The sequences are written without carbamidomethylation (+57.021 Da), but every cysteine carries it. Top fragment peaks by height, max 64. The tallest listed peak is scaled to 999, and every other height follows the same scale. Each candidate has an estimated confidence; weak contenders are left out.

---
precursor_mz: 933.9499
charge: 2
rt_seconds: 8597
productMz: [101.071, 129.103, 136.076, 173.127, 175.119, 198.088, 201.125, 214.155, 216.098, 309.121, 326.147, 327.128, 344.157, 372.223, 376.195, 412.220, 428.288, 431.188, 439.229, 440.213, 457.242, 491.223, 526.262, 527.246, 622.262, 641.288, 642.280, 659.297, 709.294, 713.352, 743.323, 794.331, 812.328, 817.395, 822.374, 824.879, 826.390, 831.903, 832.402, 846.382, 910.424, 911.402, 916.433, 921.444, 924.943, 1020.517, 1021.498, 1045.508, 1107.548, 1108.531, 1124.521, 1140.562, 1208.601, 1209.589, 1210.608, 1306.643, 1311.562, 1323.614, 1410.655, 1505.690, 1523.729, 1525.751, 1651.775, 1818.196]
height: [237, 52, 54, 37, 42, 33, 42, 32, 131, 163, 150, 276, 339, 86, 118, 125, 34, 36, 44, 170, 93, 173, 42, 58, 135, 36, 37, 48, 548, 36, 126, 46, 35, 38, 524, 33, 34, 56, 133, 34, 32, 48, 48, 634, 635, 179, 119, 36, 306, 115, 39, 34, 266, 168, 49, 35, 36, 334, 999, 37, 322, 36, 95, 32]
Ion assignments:
a(1): 101.071
int. IS-CO: 173.127
y(1): 175.119
b(2)-H2O: 198.088
int. IS: 201.125
b(2): 216.098
b(3)-H2O: 326.147
b(3)-NH3: 327.128
b(3): 344.157
y(3): 376.195
b(4)-H2O: 439.229
b(4)-NH3: 440.213
b(4): 457.242
y(4): 491.223
b(5)-H2O: 526.262
b(5)-NH3: 527.246
y(5): 622.262
b(6)-H2O: 641.288
b(6)-NH3: 642.280
b(6): 659.297
y(6): 709.294
b(7)-NH3: 743.323
y(15)-H2O^2: 817.395
y(7): 822.374
y(15)^2: 826.390
y(8): 921.444
prec-H2O^2: 924.943
y(9): 1020.517
b(10): 1045.508
y(10): 1107.548
y(11): 1208.601
y(12): 1323.614
y(13): 1410.655
y(14): 1523.729
y(15): 1651.775
Likeliest peptide: QSQISDTSVVLSMDNSR (99%)
Modifications: none; Chemical formula: C74H127N23O31S; Calculated monoisotopic mass: 1865.8789 Da; Precursor error: +3.4 ppm; Explained intensity: 80%; Bonds covered: 14 of 16; Measured neutral mass: 1865.885 Da

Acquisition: Sample: Homo sapiens. Sample details: strain: HCC1143; material: cells; extract: HLA class I bound peptides (immunoprecipitation); method: Q Exactive. Method used for fragmentation: HCD.